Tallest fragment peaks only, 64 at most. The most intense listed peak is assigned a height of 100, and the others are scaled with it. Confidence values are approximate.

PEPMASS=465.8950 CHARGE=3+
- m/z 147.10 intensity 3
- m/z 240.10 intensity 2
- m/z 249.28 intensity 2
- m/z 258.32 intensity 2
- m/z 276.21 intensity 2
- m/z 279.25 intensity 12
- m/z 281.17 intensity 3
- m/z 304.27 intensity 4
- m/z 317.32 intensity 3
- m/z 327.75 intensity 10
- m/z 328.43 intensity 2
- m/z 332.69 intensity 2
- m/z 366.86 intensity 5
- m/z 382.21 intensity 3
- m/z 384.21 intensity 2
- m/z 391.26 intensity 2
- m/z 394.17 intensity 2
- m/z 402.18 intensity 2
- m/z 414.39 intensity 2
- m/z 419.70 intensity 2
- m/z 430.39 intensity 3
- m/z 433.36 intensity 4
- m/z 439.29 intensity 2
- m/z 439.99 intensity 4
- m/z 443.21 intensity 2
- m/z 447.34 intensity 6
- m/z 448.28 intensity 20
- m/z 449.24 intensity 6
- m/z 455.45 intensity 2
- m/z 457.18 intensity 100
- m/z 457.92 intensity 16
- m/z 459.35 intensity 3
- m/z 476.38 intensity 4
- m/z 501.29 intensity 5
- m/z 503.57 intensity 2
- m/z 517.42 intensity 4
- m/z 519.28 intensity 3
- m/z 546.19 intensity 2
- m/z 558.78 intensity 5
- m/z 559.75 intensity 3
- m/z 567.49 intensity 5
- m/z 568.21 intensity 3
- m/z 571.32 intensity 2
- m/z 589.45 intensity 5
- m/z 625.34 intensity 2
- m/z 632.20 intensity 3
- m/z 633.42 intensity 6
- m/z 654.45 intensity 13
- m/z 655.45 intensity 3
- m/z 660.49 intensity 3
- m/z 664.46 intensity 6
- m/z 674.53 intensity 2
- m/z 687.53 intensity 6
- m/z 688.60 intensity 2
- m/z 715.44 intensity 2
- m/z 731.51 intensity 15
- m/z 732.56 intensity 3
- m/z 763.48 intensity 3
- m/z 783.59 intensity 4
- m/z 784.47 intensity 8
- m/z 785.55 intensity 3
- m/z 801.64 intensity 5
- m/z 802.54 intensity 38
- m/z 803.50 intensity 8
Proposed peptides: {"KGDTVYVNAGEDK": "high"}
PTMs: none; Calculated monoisotopic mass: 1394.6678 Da; Precursor error: -3.3 ppm; Cleavages seen: 5 of 12; Protein match: Large ribosomal subunit protein uL24 (rplX, Q8A487); Residues: 8-20; Observed mass: 1394.663 Da; Order not shown by the fragments: K1-Y6, G10-D12
Ions assigned: 147.10 -> y1 | 317.32 -> y6++ | 366.86 -> y7++ | 448.28 -> y4 | 449.24 -> y4 M+1 | 519.28 -> y5 | 633.42 -> y6 | 664.46 -> b6 | 763.48 -> b7

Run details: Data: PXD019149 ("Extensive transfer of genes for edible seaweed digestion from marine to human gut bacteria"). The sample analysed here came from Bacteroides thetaiotaomicron. Cells harvested in mid-exponential phase; soluble proteome by sonication, then SDS-PAGE with 10 gel slices and trypsin digestion; nano-UPLC C18 reversed-phase on LTQ-Orbitrap. Experimental condition: strain: 3731. Proteolysis: trypsin. Instrument: LTQ Orbitrap Classic; fragmentation: CID. Expect fragment mass errors of up to 0.5 m/z.